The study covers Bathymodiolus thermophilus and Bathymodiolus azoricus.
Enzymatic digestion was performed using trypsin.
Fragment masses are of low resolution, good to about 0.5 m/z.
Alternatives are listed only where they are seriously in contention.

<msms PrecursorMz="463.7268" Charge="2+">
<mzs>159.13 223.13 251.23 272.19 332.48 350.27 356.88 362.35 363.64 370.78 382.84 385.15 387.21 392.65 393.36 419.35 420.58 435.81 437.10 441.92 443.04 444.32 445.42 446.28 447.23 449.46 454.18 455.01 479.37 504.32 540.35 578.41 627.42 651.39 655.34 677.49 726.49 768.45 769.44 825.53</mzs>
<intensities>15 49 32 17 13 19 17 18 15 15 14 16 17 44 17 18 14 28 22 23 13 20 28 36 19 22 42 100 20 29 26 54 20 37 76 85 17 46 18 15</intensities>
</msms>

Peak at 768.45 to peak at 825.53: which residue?
The spacing of 57.08 matches glycine (G), whose residue mass is 57.02.

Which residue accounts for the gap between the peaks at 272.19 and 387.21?
Measured gap 115.02 versus residue mass 115.03: a match to aspartate (D).

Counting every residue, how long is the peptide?
Number of residues: 8.

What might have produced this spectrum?
TGLDYETK
Estimated confidence: highly likely

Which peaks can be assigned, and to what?
p-18(2+) = 455.01, y(5) = 655.34, y(6) = 768.45, y(4) = 540.35, y(6) M+1 = 769.44, b(3) = 272.19, b(4) = 387.21, b(2) = 159.13, y(7) = 825.53

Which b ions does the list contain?
b2, b3 and b4.